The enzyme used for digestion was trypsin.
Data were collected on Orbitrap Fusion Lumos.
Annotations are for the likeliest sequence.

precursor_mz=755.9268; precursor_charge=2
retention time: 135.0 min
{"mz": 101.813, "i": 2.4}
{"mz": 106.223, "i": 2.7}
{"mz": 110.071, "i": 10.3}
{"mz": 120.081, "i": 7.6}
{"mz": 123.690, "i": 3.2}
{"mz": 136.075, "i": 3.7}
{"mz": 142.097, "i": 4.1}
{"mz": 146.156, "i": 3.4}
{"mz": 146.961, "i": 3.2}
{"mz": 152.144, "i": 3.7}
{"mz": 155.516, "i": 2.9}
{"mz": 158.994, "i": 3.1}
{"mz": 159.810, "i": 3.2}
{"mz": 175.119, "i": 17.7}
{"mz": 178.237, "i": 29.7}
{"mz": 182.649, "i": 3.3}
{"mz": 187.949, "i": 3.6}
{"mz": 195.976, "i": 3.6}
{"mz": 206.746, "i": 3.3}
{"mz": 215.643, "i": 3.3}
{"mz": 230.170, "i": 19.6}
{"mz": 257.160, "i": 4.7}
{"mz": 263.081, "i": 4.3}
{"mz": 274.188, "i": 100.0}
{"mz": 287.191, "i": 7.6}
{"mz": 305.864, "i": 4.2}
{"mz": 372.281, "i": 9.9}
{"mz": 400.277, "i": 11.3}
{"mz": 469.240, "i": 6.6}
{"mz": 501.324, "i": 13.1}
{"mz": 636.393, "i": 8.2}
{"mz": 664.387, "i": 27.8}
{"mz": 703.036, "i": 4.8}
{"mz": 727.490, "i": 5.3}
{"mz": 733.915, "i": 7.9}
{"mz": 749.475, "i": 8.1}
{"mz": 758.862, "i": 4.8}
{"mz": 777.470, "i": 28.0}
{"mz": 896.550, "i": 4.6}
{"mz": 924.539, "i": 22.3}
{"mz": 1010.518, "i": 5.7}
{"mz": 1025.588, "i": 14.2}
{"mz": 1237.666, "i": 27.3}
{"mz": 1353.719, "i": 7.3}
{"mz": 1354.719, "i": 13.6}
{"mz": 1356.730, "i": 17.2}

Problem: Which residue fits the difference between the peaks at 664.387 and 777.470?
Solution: The gap equals 113.083 and corresponds to leucine or isoleucine (L/I), which has a residue mass of 113.084.

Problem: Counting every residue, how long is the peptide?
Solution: 11 residues in total.

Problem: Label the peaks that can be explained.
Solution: 175.119 y1 | 274.188 y2 | 287.191 b1 | 400.277 b2 | 501.324 b3 | 664.387 b4 | 777.470 b5 | 924.539 b6 | 1025.588 b7 | 1237.666 b9 | 257.160 y2-NH3 | 469.240 y4-NH3 | 372.281 a2 | 636.393 a4 | 749.475 a5 | 896.550 a6 | 120.081 immonium F | 136.075 immonium Y | 230.170 whole tag

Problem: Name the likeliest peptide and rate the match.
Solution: [+229.1629]-GLTYLFTPDVR
Confidence: confident, 99%
Other possibilities: none close

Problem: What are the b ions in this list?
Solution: b1, b2, b3, b4, b5, b6, b7 and b9.

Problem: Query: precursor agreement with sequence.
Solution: m/z calculated: 755.9270. Resulting error: -0.2 ppm.